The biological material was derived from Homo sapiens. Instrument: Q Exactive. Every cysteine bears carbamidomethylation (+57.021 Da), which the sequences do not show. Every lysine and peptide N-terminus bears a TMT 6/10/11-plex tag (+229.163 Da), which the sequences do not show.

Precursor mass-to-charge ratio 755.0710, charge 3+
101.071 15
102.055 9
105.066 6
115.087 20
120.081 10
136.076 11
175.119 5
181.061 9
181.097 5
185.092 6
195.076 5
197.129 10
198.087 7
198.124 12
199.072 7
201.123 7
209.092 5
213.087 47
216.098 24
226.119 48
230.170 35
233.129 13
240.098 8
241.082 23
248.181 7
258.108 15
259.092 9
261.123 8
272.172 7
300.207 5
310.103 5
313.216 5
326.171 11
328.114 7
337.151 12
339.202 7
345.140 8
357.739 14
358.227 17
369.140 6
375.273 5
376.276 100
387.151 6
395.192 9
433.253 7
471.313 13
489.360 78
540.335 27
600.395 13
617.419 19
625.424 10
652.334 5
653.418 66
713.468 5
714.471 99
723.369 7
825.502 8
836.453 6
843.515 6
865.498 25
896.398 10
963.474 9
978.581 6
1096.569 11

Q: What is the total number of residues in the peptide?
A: A total of 15 residues.

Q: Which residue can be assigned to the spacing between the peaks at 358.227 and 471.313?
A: The gap is 113.086, which matches leucine or isoleucine (L/I), residue mass 113.084.

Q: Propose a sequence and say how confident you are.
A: {"QIS(+79.97)LPDLSQEEPQLK": "99%"}

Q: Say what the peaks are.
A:
- Q immonium, 101.071
- E immonium, 102.055
- int PD-CO, 185.092
- int SQ-H2O, 198.087
- int PQ-CO, 198.124
- int LS, 201.123
- int PD, 213.087
- int SQ, 216.098
- int PQ, 226.119
- intact tag, 230.170
- int QE-H2O, 240.098
- int EE-H2O, 241.082
- int QE, 258.108
- int EE, 259.092
- int LPD, 326.171
- int PQL, 339.202
- int SQE, 345.140
- y(4) 2+, 357.739
- b(1), 358.227
- int QEE-H2O, 369.140
- y(1), 376.276
- int QEE, 387.151
- b(2), 471.313
- y(2), 489.360
- b(3)-H3PO4, 540.335
- y(3)-NH3, 600.395
- y(3), 617.419
- b(4)-H3PO4, 653.418
- y(4), 714.471
- y(5)-H2O, 825.502
- y(5), 843.515
- b(6)-H3PO4, 865.498
- b(6), 963.474
- b(7)-H3PO4, 978.581